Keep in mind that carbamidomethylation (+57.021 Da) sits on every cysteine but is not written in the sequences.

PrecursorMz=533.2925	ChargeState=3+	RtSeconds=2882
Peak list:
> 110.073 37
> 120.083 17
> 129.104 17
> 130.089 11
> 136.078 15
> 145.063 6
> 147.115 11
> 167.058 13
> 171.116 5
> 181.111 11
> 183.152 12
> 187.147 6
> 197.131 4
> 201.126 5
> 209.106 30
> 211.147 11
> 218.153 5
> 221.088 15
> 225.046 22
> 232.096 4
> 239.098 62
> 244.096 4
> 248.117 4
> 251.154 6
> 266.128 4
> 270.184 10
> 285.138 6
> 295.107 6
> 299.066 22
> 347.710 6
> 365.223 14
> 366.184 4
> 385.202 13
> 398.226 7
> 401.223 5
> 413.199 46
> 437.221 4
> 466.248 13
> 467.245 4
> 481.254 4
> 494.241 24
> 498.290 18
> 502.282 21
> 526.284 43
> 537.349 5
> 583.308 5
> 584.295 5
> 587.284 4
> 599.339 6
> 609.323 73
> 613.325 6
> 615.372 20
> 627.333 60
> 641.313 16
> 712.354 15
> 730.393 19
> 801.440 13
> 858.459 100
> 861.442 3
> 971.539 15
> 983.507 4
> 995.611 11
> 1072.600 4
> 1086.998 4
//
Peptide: HAGFLTIGADLHFAK (near certain)
Modified residues: none
Precursor mass error: +9.0 ppm
Cleavages seen: 13 of 14
Species: Homo sapiens
Neutral mass: 1596.856 Da
Peak identities: 110.07: immonium H, 120.08: immonium F, 129.10: y1-H2O, 130.09: y1-NH3, 147.12: y1, 171.12: int IG, 181.11: a2, 201.13: y2-NH3, 209.11: b2, 218.15: y2, 244.10: int GAD, 248.12: b3-H2O, 251.15: int LH, 266.13: b3, 285.14: int HF, 365.22: y3, 366.18: int DLH, 385.20: a4, 398.23: int LHF, 401.22: y7²⁺, 413.20: b4, 437.22: int ADLH, 498.29: a5, 502.28: y4, 526.28: b5, 599.34: a6, 609.32: b6-H2O, 615.37: y5, 627.33: b6, 730.39: y6, 801.44: y7, 858.46: y8, 971.54: y9, 983.51: b10, 1072.60: y10

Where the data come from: Sample organism: Homo sapiens. Peptide fragmentation: HCD.